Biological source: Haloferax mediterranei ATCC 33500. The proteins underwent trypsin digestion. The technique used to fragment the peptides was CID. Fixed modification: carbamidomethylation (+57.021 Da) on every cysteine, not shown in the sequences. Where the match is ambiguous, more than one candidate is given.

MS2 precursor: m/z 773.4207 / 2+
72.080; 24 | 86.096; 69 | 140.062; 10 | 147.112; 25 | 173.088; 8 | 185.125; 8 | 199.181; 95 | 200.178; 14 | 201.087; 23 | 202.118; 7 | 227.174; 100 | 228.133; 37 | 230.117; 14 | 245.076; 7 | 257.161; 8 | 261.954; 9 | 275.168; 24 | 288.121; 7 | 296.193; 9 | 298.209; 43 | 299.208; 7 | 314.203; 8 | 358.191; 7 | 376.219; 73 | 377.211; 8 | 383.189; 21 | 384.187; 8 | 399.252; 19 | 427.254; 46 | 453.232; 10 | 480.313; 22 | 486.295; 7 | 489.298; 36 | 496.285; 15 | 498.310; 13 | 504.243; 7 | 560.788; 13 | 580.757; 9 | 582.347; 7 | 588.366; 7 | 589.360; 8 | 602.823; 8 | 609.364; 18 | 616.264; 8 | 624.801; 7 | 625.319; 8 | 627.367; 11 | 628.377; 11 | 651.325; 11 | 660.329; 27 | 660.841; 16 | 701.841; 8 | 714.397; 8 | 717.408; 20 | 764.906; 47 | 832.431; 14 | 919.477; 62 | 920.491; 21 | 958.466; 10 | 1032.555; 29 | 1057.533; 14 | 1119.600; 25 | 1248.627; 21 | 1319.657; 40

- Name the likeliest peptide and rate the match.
  ILAESLSDEVLTQK (99%)

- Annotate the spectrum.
  y1+ = 147.112; y2+ = 275.168; y3+ = 376.219; y4+ = 489.298; y5+ = 588.366; y6+ = 717.408; y7+ = 832.431; y8+ = 919.477; y9+ = 1032.555; y10+ = 1119.600; y11+ = 1248.627; y12+ = 1319.657; y12++ = 660.329; b2+ = 227.174; b3+ = 298.209; b4+ = 427.254; b6+ = 627.367; b7+ = 714.397; b9+ = 958.466; b10+ = 1057.533; y2-H2O+ = 257.161; y12-H2O++ = 651.325; b6-H2O+ = 609.364; a2+ = 199.181; precursor-NH3++ = 764.906; AE internal = 201.087; DE internal = 245.076; VLT-H2O internal = 296.193; VLT internal = 314.203; imm. V = 72.080; imm. L/I = 86.096

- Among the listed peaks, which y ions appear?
  y1, y2, y3, y4, y5, y6, y7, y8, y9, y10, y11 and y12.